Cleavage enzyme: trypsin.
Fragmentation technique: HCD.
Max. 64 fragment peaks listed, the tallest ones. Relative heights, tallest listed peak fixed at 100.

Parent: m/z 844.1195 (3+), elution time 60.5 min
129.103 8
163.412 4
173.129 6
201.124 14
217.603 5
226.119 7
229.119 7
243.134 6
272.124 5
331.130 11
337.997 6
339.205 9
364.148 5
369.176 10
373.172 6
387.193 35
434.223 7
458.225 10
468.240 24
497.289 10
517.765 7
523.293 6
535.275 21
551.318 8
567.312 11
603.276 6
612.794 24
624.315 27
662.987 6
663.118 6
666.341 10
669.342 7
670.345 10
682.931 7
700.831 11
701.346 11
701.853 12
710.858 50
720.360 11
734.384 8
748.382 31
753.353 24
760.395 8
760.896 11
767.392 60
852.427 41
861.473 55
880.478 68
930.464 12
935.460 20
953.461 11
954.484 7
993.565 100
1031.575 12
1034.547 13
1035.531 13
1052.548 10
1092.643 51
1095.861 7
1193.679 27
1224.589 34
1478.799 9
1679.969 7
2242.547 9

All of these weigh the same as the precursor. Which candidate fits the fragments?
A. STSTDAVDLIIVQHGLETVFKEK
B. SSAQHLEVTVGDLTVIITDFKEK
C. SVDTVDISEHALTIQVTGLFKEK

Choice B (SSAQHLEVTVGDLTVIITDFKEK). How many b and y ions does each candidate match? 4 for A, 17 for B and 1 for C.

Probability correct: 99%
Ion assignments:
y4 551.318
y5 666.341
y6 767.392
y7 880.478
y8 993.565
y8^2+ 497.289
y9 1092.643
y10 1193.679
y13 1478.799
b6 624.315
b7 753.353
b8 852.427
b9 953.461
b10 1052.548
b12 1224.589
b12^2+ 612.794
b13^2+ 669.342
y1-H2O 129.103
b9-H2O 935.460
b9-H2O^2+ 468.240
b10-H2O 1034.547
b10-NH3 1035.531
b10-H2O^2+ 517.765
b14-H2O^2+ 710.858
b15-H2O^2+ 760.395
b15-NH3^2+ 760.896
internal VT-CO 173.129
internal VT 201.124
internal EV 229.119
internal LE 243.134
internal VGD 272.124
internal TDF 364.148
internal TVGD 373.172